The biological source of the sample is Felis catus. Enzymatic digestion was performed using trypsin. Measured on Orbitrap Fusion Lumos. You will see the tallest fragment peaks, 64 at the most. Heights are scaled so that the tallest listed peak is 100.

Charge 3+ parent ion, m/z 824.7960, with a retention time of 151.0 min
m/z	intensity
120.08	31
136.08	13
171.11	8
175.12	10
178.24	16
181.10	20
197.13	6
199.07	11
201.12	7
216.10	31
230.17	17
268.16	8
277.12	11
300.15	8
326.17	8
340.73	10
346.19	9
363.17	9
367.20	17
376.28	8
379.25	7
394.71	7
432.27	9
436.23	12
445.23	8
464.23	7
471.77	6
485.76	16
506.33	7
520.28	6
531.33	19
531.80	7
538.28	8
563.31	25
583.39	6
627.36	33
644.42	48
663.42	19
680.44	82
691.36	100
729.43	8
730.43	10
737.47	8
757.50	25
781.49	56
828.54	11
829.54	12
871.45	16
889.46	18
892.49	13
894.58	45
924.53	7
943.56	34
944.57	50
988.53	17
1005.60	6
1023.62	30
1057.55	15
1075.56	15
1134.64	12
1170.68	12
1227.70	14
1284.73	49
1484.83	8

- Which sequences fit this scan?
  1. (tmt)-M(ox)SVQPTVSLGGFEITPPVVLR (99%)

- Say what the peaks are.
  {"120.08": "F immonium", "171.11": "internal LG", "175.12": "y1+", "197.13": "internal PV", "201.12": "internal TV", "230.17": "tag ion", "277.12": "internal FE", "340.73": "y6++", "464.23": "b2+", "506.33": "internal PPVVL", "563.31": "b3+", "583.39": "y5+", "627.36": "b4-CH4SO+", "663.42": "y6-NH3+", "680.44": "y6+", "691.36": "b4+", "781.49": "y7+", "871.45": "b6-H2O+", "889.46": "b6+", "894.58": "y8+", "924.53": "b7-CH4SO+", "988.53": "b7+", "1005.60": "y9-H2O+", "1023.62": "y9+", "1057.55": "b8-H2O+", "1075.56": "b8+", "1170.68": "y10+", "1227.70": "y11+", "1284.73": "y12+", "1484.83": "y14+"}